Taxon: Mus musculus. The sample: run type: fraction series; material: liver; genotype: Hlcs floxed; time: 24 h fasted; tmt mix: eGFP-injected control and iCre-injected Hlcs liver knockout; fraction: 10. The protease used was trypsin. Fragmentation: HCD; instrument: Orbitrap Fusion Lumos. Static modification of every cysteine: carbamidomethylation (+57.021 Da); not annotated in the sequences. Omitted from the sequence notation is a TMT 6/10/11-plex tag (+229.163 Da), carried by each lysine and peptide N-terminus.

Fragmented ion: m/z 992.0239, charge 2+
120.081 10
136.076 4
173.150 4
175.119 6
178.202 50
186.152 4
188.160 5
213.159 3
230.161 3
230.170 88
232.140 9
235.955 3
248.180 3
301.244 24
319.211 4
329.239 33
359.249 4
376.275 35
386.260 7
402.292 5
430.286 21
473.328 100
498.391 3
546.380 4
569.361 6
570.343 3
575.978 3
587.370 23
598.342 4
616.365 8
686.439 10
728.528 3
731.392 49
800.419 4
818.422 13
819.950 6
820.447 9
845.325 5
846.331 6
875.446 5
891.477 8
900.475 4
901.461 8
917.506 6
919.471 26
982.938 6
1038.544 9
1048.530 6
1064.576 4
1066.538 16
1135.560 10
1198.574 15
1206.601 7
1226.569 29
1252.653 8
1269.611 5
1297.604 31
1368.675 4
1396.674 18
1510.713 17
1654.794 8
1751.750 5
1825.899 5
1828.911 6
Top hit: VTWDSTFCAVNPK [high, 99%]
Calculated mass: 1982.0337 Da
Error: -0.2 ppm
Intensity explained: 77%
Bond coverage: 12 of 12
From protein: Coronin-1B (Coro1b, Q9WUM3)
Precursor neutral mass: 1982.033 Da
Stretches of unproven order: none
Ion assignments: 473.328 = y2, 230.170 = whole tag, 731.392 = b4, 376.275 = y1, 329.239 = b1, 1297.604 = b9, 1226.569 = b8, 919.471 = b6, 301.244 = a1, 587.370 = y3, 430.286 = b2, 1396.674 = b10, 1510.713 = b11, 1066.538 = b7, 1198.574 = a8, 818.422 = b5, 686.439 = y4, 120.081 = immonium F, 1038.544 = a7, 1252.653 = y9, 901.461 = b6-H2O, 1654.794 = y12, 891.477 = a6, 616.365 = b3, 569.361 = y3-H2O, 1048.530 = b7-H2O, 917.506 = y6, 402.292 = a2, 1269.611 = a9, 1064.576 = y7, 1368.675 = a10, 359.249 = y1-NH3, 800.419 = b5-H2O, 900.475 = y6-NH3, 570.343 = y3-NH3